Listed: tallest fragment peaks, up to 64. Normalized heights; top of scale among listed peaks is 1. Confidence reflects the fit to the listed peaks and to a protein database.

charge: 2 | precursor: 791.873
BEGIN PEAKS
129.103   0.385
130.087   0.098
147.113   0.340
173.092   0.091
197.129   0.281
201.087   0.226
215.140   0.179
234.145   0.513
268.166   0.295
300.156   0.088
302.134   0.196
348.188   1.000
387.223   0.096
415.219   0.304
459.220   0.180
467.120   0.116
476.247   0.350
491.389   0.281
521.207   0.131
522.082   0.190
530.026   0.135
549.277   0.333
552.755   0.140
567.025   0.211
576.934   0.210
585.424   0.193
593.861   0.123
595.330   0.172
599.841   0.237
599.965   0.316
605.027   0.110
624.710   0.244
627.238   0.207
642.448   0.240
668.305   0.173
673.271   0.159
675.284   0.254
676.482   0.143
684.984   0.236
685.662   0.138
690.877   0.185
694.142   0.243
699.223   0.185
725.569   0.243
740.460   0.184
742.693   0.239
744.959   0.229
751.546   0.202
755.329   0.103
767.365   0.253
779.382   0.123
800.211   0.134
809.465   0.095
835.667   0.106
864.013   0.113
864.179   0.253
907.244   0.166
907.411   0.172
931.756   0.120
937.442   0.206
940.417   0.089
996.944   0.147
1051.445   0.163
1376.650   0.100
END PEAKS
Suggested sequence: LTAEVENAKC(triox)QNSK
Probability correct: 90%
Runners-up: none found
Modified residues: trioxidation on C10 | Formula: C62H107N19O27S | Share of listed intensity explained: 36% | Bonds covered: 9 of 13 | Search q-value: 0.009 | Observed mass: 1581.731 Da
Annotation: 129.103 [y1-H2O+], 130.087 [y1-NH3+], 147.113 [y1+], 197.129 [b2-H2O+], 215.140 [b2+], 234.145 [y2+], 268.166 [b3-H2O+], 300.156 [internal-AEV], 302.134 [internal-TAE], 348.188 [y3+], 387.223 [a4+], 415.219 [b4+], 459.220 [y4-NH3+], 476.247 [y4+], 627.238 [y5+], 755.329 [y6+], 940.417 [y8+], 1051.445 [y9-H2O+]

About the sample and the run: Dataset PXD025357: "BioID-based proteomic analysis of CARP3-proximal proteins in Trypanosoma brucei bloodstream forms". The sample was sourced from Trypanosoma brucei. Recorded for this sample: material: cells; time: bloodstream form. The digest was prepared with trypsin. What were the spectra measured on? Q Exactive. Fragments with a clear isotope pattern were recalculated as singly charged ions.